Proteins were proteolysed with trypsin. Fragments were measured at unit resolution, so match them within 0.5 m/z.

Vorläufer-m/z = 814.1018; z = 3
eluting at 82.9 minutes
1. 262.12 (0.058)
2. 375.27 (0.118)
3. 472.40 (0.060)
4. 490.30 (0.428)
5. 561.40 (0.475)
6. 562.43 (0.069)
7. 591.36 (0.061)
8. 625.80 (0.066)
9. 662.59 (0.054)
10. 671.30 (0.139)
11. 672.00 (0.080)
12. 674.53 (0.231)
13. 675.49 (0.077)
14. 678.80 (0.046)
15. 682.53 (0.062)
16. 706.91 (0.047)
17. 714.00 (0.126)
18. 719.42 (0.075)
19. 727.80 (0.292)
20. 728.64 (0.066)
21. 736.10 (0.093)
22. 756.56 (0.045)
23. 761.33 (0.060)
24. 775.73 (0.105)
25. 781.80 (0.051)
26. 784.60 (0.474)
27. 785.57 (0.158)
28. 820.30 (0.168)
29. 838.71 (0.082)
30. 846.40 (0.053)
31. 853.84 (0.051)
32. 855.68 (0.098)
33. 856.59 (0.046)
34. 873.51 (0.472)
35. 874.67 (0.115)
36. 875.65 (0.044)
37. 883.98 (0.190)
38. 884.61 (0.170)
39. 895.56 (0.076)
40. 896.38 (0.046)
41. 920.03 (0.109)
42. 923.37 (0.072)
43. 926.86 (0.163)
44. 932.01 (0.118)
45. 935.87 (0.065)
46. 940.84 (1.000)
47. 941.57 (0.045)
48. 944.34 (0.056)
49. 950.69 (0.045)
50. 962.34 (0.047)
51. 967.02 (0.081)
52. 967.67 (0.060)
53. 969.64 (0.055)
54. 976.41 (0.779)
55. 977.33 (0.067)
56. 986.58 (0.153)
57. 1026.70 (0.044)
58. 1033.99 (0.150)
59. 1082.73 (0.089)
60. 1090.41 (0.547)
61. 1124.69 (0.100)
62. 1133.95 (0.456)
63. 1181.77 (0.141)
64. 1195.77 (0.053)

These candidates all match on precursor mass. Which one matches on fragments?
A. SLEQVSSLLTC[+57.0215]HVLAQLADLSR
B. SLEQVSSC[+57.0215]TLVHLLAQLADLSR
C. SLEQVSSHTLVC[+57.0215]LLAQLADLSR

C - SLEQVSSHTLVC[+57.0215]LLAQLADLSR. Matched ions (b and y): 18 for A, 19 for B and 23 for C.

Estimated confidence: 99%
Assigned peaks: y2 262.12, y3 375.27, y4 490.30, y5 561.40, y6 674.53, y8 873.51, y9 986.58, y15²⁺ 855.68, b11 1181.77, b11²⁺ 591.36, b14²⁺ 784.60, b15²⁺ 820.30, b16²⁺ 883.98, b17²⁺ 940.84, b18²⁺ 976.41, b19²⁺ 1033.99, b20²⁺ 1090.41, b21²⁺ 1133.95, b18-H2O²⁺ 967.02, b21-H2O²⁺ 1124.69, y10-NH3 or b10 1082.73, y5 13C 562.43, y6 13C 675.49, y8 13C 874.67